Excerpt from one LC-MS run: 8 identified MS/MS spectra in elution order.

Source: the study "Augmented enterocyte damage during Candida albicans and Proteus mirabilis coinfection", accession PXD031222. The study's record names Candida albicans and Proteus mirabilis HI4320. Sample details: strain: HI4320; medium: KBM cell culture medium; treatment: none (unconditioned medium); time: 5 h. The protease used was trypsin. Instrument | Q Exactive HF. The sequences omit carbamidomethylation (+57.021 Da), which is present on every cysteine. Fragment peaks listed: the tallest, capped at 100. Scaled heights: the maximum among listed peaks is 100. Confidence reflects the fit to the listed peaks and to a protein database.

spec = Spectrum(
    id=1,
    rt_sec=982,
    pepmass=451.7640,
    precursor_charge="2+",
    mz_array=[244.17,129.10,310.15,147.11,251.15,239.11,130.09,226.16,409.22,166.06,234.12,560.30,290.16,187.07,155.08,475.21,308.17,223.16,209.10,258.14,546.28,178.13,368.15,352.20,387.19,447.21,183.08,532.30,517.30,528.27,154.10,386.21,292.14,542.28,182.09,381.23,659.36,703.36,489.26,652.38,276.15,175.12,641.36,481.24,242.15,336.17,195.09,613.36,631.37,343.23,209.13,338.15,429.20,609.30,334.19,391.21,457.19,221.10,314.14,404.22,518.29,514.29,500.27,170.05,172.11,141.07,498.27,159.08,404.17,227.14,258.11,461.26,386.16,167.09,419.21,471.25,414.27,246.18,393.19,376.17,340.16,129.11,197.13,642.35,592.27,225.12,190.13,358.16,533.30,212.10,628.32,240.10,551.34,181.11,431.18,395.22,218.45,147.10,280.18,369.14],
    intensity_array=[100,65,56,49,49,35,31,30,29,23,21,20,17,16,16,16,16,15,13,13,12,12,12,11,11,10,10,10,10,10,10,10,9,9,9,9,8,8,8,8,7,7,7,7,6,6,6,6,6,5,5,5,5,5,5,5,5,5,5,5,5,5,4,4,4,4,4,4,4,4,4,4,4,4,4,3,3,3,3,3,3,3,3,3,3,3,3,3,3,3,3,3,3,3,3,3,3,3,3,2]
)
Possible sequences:
* LHTHAVPK (very strong, 99%)
Modified residues: none
Elemental formula: C41H67N13O10
Mass error: +0.1 ppm
Organism: Proteus mirabilis
Precursor neutral mass: 901.513 Da
Ions assigned: 129.10 [y(1)-H2O] | 130.09 [y(1)-NH3] | 147.11 [y(1)] | 223.16 [a(2)] | 226.16 [y(2)-H2O] | 227.14 [y(2)-NH3] | 244.17 [y(2)] | 251.15 [b(2)] | 292.14 [THA-H2O internal] | 308.17 [HAV internal] | 310.15 [THA internal] | 334.19 [b(3)-H2O] | 343.23 [y(3)] | 352.20 [b(3)] | 358.16 [HTH-H2O internal] | 376.17 [HTH internal] | 395.22 [y(7)++] | 409.22 [THAV internal] | 414.27 [y(4)] | 447.21 [HTHA internal] | 471.25 [b(4)-H2O] | 489.26 [b(4)] | 532.30 [a(5)] | 542.28 [b(5)-H2O] | 560.30 [b(5)] | 631.37 [a(6)] | 641.36 [b(6)-H2O] | 652.38 [y(6)] | 659.36 [b(6)]

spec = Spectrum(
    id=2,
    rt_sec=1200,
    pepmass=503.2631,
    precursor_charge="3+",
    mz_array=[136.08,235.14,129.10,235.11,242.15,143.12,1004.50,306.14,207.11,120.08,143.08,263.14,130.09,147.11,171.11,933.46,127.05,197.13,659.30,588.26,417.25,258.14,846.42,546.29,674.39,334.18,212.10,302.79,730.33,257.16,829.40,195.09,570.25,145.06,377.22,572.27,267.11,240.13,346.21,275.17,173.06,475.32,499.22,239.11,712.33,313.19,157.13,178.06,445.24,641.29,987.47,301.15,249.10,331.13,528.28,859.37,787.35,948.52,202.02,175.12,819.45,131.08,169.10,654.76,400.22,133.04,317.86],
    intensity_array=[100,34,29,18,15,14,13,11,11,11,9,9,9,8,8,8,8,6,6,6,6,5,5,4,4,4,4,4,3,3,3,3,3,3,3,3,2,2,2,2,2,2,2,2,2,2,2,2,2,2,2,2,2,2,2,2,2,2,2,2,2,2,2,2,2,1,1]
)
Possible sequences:
* VYAAVASGDKEAAQK (very strong, 99%)
Modified residues: none
Elemental formula: C65H106N18O23
Mass error: -0.2 ppm
Organism: Proteus mirabilis
Precursor neutral mass: 1506.767 Da
Ions assigned: 127.05 [SG-H2O internal] | 129.10 [y(1)-H2O] | 130.09 [y(1)-NH3] | 136.08 [Y immonium] | 143.08 [AA internal] | 143.12 [AV-CO internal] | 145.06 [SG internal] | 147.11 [y(1)] | 171.11 [AV internal] | 173.06 [GD internal] | 207.11 [YA-CO internal] | 235.11 [YA internal] | 235.14 [a(2)] | 242.15 [AAV internal] | 257.16 [y(2)-H2O] | 258.14 [y(2)-NH3] | 263.14 [b(2)] | 275.17 [y(2)] | 301.15 [GDK internal] | 306.14 [YAA internal] | 313.19 [AAVA internal] | 331.13 [ASGD internal] | 334.18 [b(3)] | 346.21 [y(3)] | 400.22 [y(4)-NH3] | 417.25 [y(4)] | 528.28 [y(5)-H2O] | 546.29 [y(5)] | 674.39 [y(6)] | 829.40 [y(8)-NH3] | 846.42 [y(8)] | 933.46 [y(9)] | 987.47 [y(10)-NH3] | 1004.50 [y(10)]

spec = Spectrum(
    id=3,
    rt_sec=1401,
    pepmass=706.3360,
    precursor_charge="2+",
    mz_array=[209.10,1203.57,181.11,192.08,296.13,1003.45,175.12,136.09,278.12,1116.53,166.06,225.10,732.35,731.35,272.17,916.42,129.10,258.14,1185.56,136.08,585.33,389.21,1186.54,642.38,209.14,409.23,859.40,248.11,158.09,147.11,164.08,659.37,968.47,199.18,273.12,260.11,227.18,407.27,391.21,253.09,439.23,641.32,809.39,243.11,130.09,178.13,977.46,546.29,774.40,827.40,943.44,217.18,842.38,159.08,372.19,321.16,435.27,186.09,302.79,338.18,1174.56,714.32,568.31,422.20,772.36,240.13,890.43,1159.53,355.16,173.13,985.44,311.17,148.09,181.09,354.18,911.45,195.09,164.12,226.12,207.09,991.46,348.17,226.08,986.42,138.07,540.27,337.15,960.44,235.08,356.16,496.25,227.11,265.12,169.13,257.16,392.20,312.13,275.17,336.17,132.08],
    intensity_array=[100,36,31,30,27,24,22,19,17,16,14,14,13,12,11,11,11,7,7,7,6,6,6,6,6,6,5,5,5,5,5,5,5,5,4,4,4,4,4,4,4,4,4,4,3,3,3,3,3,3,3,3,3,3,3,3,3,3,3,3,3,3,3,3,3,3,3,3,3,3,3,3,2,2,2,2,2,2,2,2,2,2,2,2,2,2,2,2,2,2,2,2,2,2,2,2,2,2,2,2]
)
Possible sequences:
* AHSLSGSMTTTYR (very strong, 99%)
Modified residues: none
Elemental formula: C58H94N18O21S
Mass error: +0.9 ppm
Organism: Proteus mirabilis
Precursor neutral mass: 1410.657 Da
Ions assigned: 136.08 [Y immonium] | 158.09 [y(1)-NH3] | 175.12 [y(1)] | 181.11 [a(2)] | 207.09 [HS-H2O internal] | 209.10 [b(2)] | 225.10 [HS internal] | 240.13 [LSG-H2O internal] | 258.14 [LSG internal] | 265.12 [TY internal] | 278.12 [b(3)-H2O] | 296.13 [b(3)] | 321.16 [y(2)-NH3] | 338.18 [y(2)] | 391.21 [b(4)-H2O] | 422.20 [y(3)-NH3] | 439.23 [y(3)] | 496.25 [b(5)] | 540.27 [y(4)] | 641.32 [y(5)] | 772.36 [y(6)] | 859.40 [y(7)] | 916.42 [y(8)] | 985.44 [y(9)-H2O] | 986.42 [y(9)-NH3] | 1003.45 [y(9)] | 1116.53 [y(10)] | 1185.56 [y(11)-H2O] | 1186.54 [y(11)-NH3] | 1203.57 [y(11)]
Likely interfering peptide: LLAHSSMSPVNQK (2+, m/z 706.37): 147.11 [y(1)] | 227.18 [b(2)] | 275.17 [y(2)] | 389.21 [y(3)] | 435.27 [b(4)] | 585.33 [y(5)] | 827.40 [b(8)] | 890.43 [y(8)]

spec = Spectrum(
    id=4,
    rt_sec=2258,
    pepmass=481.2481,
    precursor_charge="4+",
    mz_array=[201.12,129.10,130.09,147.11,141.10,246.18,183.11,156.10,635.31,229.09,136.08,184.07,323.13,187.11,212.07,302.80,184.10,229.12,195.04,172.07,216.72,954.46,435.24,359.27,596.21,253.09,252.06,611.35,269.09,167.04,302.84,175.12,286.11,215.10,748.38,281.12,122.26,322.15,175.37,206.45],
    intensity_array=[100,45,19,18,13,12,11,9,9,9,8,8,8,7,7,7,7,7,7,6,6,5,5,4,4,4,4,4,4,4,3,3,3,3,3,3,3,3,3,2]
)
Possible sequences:
* DLNNGVGGLKDNNHDLVK (strong, 90%)
Modified residues: none
Elemental formula: C80H132N26O29
Mass error: -1.1 ppm
Precursor neutral mass: 1920.963 Da
Ions assigned: 129.10 [y(1)-H2O] | 130.09 [y(1)-NH3] | 147.11 [y(1)] | 172.07 [NG internal] | 201.12 [a(2)] | 229.09 [NN internal] | 229.12 [b(2)] | 246.18 [y(2)] | 253.09 [HD internal] | 286.11 [NNG internal] | 359.27 [y(3)] | 611.35 [y(5)] | 954.46 [y(8)]

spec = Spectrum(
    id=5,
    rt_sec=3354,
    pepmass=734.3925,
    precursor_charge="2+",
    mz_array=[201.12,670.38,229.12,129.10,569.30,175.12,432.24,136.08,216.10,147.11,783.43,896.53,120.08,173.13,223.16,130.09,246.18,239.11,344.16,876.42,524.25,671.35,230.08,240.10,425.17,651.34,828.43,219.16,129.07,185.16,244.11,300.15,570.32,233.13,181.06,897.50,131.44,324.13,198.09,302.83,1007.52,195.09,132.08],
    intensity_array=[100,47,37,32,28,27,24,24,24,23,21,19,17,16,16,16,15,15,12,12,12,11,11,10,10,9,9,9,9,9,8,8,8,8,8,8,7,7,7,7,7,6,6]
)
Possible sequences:
* DLSQQLITHGEVK (very strong, 99%)
Modified residues: none
Elemental formula: C63H106N18O22
Mass error: -1.7 ppm
Organism: Proteus mirabilis
Precursor neutral mass: 1466.770 Da
Ions assigned: 129.10 [y(1)-H2O] | 130.09 [y(1)-NH3] | 147.11 [y(1)] | 201.12 [a(2)] | 229.12 [b(2)] | 246.18 [y(2)] | 324.13 [HGE internal] | 344.16 [SQQ internal] | 425.17 [THGE internal] | 432.24 [y(4)] | 569.30 [y(5)] | 783.43 [y(7)] | 896.53 [y(8)]

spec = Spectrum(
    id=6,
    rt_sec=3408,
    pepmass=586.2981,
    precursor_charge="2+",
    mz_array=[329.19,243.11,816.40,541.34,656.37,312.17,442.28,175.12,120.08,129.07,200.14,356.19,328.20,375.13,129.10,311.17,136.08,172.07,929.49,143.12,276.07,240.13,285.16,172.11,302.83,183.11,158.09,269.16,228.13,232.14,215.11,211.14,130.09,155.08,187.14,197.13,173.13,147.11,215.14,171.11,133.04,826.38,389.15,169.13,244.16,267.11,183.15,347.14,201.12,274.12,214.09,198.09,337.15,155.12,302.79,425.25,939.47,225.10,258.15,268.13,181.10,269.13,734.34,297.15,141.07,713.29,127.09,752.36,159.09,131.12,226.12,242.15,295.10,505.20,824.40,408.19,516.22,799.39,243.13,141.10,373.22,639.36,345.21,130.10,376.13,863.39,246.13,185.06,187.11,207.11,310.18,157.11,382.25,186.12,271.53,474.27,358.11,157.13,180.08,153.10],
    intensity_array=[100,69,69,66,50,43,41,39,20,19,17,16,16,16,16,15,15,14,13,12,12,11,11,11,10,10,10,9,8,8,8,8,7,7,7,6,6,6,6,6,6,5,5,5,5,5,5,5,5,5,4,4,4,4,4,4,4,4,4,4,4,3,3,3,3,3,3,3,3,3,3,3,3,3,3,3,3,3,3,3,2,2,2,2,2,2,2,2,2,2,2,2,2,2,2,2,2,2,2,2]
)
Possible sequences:
* AGNLCDVLPGR (very strong, 99%)
Modified residues: only the fixed ones
Elemental formula: C48H82N16O16S
Mass error: +0.1 ppm
Organism: Proteus mirabilis
Precursor neutral mass: 1170.582 Da
Ions assigned: 127.09 [PG-CO internal] | 129.07 [b(2)] | 133.04 [C(cam) immonium] | 155.08 [PG internal] | 157.11 [y(1)-H2O] | 158.09 [y(1)-NH3] | 172.07 [GN internal] | 175.12 [y(1)] | 183.15 [LP-CO internal] | 200.14 [NL-CO internal] | 211.14 [LP internal] | 215.11 [a(3)] | 225.10 [b(3)-H2O] | 228.13 [NL internal] | 232.14 [y(2)] | 243.11 [b(3)] | 246.13 [LC-CO internal] | 274.12 [LC internal] | 276.07 [CD internal] | 285.16 [GNL internal] | 312.17 [y(3)-NH3] | 328.20 [a(4)] | 329.19 [y(3)] | 356.19 [b(4)] | 375.13 [CDV internal] | 389.15 [LCD internal] | 425.25 [y(4)-NH3] | 442.28 [y(4)] | 516.22 [b(5)] | 541.34 [y(5)] | 656.37 [y(6)] | 713.29 [b(7)-NH3] | 816.40 [y(7)] | 826.38 [b(8)-NH3] | 929.49 [y(8)]

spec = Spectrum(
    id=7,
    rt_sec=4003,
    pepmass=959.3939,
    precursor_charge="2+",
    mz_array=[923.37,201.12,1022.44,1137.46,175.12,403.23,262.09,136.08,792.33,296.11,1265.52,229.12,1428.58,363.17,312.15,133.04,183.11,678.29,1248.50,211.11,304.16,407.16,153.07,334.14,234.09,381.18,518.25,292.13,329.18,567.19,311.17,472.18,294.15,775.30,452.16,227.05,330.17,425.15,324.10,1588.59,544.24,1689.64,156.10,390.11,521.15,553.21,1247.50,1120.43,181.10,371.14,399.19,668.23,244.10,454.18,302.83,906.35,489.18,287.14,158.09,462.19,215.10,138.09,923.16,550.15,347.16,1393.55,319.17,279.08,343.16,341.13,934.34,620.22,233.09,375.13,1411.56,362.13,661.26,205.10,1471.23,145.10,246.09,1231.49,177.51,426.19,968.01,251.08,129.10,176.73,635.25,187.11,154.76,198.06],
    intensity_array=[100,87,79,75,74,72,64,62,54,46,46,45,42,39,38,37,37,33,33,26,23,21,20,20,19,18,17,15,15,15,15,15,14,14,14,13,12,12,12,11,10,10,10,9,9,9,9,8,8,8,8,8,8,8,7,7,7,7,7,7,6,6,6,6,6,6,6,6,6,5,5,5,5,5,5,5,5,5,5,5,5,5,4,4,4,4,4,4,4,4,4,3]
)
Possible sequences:
* EVTCYQDVMNCDVER (very strong, 99%)
Modified residues: only the fixed ones
Elemental formula: C76H120N22O30S3
Mass error: +1.5 ppm
Organism: Proteus mirabilis
Precursor neutral mass: 1916.773 Da
Ions assigned: 133.04 [C(cam) immonium] | 136.08 [Y immonium] | 158.09 [y(1)-NH3] | 175.12 [y(1)] | 187.11 [DV-CO internal] | 201.12 [a(2)] | 211.11 [b(2)-H2O] | 215.10 [DV internal] | 229.12 [b(2)] | 234.09 [TC-CO internal] | 246.09 [MN internal] | 262.09 [TC internal] | 287.14 [y(2)-NH3] | 292.13 [YQ internal] | 296.11 [CY-CO internal] | 304.16 [y(2)] | 312.15 [b(3)-H2O] | 324.10 [CY internal] | 330.17 [b(3)] | 375.13 [CDV internal] | 390.11 [NCD internal] | 403.23 [y(3)] | 407.16 [YQD internal] | 425.15 [TCY internal] | 452.16 [CYQ internal] | 462.19 [y(7)++] | 472.18 [b(4)-H2O] | 489.18 [NCDV internal] | 518.25 [y(4)] | 521.15 [MNCD internal] | 553.21 [TCYQ internal] | 567.19 [CYQD internal] | 635.25 [b(5)-H2O] | 661.26 [y(5)-NH3] | 678.29 [y(5)] | 775.30 [y(6)-NH3] | 792.33 [y(6)] | 906.35 [y(7)-NH3] | 923.37 [y(7)] | 1022.44 [y(8)] | 1120.43 [y(9)-NH3] | 1137.46 [y(9)] | 1248.50 [y(10)-NH3] | 1265.52 [y(10)] | 1411.56 [y(11)-NH3] | 1428.58 [y(11)] | 1689.64 [y(13)]

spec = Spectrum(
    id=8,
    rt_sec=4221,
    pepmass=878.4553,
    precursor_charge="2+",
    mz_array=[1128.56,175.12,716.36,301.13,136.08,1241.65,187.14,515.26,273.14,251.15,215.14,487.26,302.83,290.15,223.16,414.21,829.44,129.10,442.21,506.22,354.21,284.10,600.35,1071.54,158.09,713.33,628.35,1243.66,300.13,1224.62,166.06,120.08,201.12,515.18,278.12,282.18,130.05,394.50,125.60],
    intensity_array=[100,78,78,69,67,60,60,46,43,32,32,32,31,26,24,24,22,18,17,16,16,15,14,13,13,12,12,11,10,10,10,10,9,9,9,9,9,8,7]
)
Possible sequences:
* TIYHLGNQLPISEDR (very strong, 99%)
Modified residues: none
Elemental formula: C77H122N22O25
Mass error: +0.5 ppm
Organism: Proteus mirabilis
Precursor neutral mass: 1754.896 Da
Ions assigned: 136.08 [Y immonium] | 158.09 [y(1)-NH3] | 175.12 [y(1)] | 187.14 [a(2)] | 201.12 [IS internal] | 215.14 [b(2)] | 223.16 [HL-CO internal] | 251.15 [HL internal] | 273.14 [YH-CO internal] | 290.15 [y(2)] | 300.13 [GNQ internal] | 301.13 [YH internal] | 414.21 [IYH internal] | 487.26 [a(4)] | 506.22 [y(4)] | 515.26 [b(4)] | 600.35 [a(5)] | 628.35 [b(5)] | 716.36 [y(6)] | 829.44 [y(7)] | 1071.54 [y(9)] | 1128.56 [y(10)] | 1224.62 [y(11)-NH3] | 1241.65 [y(11)]